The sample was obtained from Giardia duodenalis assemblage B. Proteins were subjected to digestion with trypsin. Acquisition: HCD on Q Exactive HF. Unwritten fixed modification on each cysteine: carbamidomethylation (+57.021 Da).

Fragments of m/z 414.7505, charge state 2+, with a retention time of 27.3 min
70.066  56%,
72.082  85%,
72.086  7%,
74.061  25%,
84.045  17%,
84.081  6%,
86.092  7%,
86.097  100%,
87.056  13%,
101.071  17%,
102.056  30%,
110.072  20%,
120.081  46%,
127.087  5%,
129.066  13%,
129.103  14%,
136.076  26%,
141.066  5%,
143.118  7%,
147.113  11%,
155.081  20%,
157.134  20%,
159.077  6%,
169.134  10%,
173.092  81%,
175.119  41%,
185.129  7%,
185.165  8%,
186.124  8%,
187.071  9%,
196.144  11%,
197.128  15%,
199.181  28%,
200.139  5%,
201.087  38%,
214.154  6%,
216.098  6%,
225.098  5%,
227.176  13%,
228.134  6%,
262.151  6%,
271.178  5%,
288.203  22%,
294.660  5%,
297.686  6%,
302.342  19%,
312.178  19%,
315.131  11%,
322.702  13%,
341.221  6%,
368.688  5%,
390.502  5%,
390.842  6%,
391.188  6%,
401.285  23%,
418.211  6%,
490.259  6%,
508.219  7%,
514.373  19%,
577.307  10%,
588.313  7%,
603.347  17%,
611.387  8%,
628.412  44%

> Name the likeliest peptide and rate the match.
AENLLLR, very high

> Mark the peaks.
86.097 imm L/I | 173.092 a2+ | 628.412 y5+ | 175.119 y1+ | 201.087 b2+ | 102.056 imm E | 401.285 y3+ | 288.203 y2+ | 514.373 y4+ | 84.045 imm E-H2O | 87.056 imm N | 315.131 b3+ | 611.387 y5-NH3+ | 341.221 internal NLL | 271.178 y2-NH3+

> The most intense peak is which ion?
The m/z 86.097 peak is imm L/I, meaning the immonium ion of leucine or isoleucine.

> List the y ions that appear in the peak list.
y1, y2, y3, y4 and y5.